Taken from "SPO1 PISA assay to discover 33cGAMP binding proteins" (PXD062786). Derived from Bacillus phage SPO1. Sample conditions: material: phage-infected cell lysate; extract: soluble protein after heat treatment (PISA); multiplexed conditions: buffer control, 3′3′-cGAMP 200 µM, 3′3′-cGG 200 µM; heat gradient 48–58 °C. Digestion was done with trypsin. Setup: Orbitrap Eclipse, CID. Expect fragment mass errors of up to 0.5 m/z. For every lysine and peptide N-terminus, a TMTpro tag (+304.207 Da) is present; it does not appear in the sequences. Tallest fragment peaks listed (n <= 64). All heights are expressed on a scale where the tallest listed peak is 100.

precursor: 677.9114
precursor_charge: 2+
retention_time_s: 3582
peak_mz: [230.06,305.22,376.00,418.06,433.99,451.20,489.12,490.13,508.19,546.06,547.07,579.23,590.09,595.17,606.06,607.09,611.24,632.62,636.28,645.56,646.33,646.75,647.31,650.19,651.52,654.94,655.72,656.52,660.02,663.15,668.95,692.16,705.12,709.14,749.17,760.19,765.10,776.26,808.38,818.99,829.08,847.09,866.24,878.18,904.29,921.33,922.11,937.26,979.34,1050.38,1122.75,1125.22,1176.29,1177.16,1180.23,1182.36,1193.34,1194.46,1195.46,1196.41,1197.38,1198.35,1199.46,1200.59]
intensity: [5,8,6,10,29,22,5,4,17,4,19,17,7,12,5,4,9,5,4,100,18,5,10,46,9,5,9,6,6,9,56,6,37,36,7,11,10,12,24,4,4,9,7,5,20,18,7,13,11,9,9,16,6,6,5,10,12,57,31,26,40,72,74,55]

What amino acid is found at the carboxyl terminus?
The residue is lysine (K).

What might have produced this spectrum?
{"ELVNSGK": "99%"}

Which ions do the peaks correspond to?
668.95  p-H2O²⁺
709.14  y4
433.99  b1
808.38  y5
451.20  y1
904.29  b6
547.07  b2
921.33  y6
508.19  y2
595.17  y3
760.19  b4
847.09  b5
692.16  y4-NH3